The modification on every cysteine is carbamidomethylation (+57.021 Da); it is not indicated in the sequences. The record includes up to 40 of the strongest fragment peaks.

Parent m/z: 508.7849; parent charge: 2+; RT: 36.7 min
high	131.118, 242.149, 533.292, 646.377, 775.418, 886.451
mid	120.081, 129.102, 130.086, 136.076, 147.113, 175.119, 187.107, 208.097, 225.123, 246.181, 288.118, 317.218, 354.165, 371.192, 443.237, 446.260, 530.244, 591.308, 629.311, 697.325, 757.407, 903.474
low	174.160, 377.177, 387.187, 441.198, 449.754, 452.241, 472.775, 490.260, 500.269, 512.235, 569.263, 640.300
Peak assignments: y(1) (147.113); y(2) (246.181); y(3) (317.218); y(4) (446.260); y(5) (533.292); y(6) (646.377); y(7) (775.418); y(8) (903.474); y(8)^2 (452.241); b(2) (242.149); b(3) (371.192); y(1)-H2O (129.102); y(1)-NH3 (130.086); y(7)-H2O (757.407); y(8)-NH3 (886.451); y(8)-H2O^2 (443.237); b(2)-NH3 (225.123); b(3)-NH3 (354.165); precursor-NH3^2 (500.269); internal-SEA (288.118); internal-SEAV (387.187)
Suggested sequence: LQEISEAVK
Confidence: 99%
Theoretical neutral mass: 1015.5550 Da
Precursor error: +0.3 ppm
Bond coverage: 8 of 8
Measured neutral mass: 1015.555 Da

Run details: Proteolysis: trypsin. The spectra were recorded on Q Exactive HF.